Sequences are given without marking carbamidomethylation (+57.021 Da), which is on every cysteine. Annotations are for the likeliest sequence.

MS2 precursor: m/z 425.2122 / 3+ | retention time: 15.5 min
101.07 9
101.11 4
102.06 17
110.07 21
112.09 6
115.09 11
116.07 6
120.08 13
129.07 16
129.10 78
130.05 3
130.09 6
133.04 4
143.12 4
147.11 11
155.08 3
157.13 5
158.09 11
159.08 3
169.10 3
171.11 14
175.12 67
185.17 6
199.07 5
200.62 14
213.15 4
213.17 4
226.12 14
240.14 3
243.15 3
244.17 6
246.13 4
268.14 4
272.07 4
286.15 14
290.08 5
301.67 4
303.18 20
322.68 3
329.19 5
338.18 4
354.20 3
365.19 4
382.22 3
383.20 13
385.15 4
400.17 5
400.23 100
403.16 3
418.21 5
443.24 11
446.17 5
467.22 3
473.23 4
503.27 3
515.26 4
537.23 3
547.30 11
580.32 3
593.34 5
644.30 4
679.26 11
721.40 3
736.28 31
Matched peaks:
175.12 y1 +R
303.18 y2 +Q
400.23 y3 +P
200.62 y3++
515.26 y4 +D
644.30 y5 +E
158.09 y1-NH3
286.15 y2-NH3
382.22 y3-H2O
383.20 y3-NH3
385.15 int. ECL-H2O
403.16 int. ECL
101.07 imm(Q)
101.11 imm(K)
102.06 imm(E)
112.09 imm(R-NH3)
133.04 imm(C(cam))
Candidate: VKECLEDPQR
Match confidence: strong, 95%
Other contenders: none in contention
Formula: C52H88N16O19S; Theoretical neutral mass: 1272.6132 Da; Intensity explained: 44%; Cleavages seen: 5 of 9; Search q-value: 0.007; Neutral mass: 1272.615 Da

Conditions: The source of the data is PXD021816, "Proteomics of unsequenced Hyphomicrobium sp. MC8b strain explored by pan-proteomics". The sample was sourced from Hyphomicrobium sp. MC8b. Differential label-free shotgun proteomics of the unsequenced dichloromethane-degrading bacterium Hyphomicrobium sp. MC8b grown with dichloromethane or methanol as sole carbon source (five biological replicates each in the study), searched against a pan-proteome database of 13 Hyphomicrobium genomes. The aim was to identify proteins needed for dichloromethane degradation, notably the DcmA dehalogenase. Sample conditions: strain: MC8b; material: cells; medium: mineral minimal medium; time: exponential phase; genome: PRJEB40967. The digesting enzyme was trypsin. Instrument for these spectra: Q Exactive HF.